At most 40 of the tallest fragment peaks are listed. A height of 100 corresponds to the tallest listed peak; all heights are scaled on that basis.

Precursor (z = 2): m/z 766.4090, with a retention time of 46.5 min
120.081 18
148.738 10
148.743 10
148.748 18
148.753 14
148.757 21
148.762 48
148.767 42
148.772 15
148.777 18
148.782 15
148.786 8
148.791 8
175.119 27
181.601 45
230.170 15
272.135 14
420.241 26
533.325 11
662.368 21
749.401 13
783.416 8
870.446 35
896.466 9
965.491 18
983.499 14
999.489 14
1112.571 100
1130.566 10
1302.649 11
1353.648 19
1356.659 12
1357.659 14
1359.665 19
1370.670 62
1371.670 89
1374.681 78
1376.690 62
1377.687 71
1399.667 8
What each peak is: 120.081 (imm. F); 175.119 (y(1)); 272.135 (y(2)-NH3); 420.241 (b(1)); 533.325 (b(2)); 662.368 (b(3)); 749.401 (b(4)); 783.416 (y(6)); 870.446 (y(7)); 896.466 (b(5)); 965.491 (b(6)-H2O); 983.499 (b(6)); 999.489 (y(8)); 1112.571 (y(9)); 1130.566 (b(7))
First choice: [TMTpro]-DIESFSFLNR [near certain, 99%]
Calculated monoisotopic mass: 1530.8003 Da | Mass error: +2.1 ppm | Share of listed intensity explained: 32% | Backbone bonds with an ion: 8 of 9 | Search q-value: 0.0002 | Protein match: RuvB-like 2 (Ruvbl2, Q9WTM5) | Position in protein: 305-314 | Neutral mass: 1530.803 Da

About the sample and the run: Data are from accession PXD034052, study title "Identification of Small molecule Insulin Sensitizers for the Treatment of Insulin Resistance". Source species: Mus musculus. Recorded for this sample: multiplex: pooled TMTpro-16plex channels of mixed experimental conditions. The peptides come from proteins digested with trypsin. Data were collected with HCD fragmentation on Orbitrap Eclipse.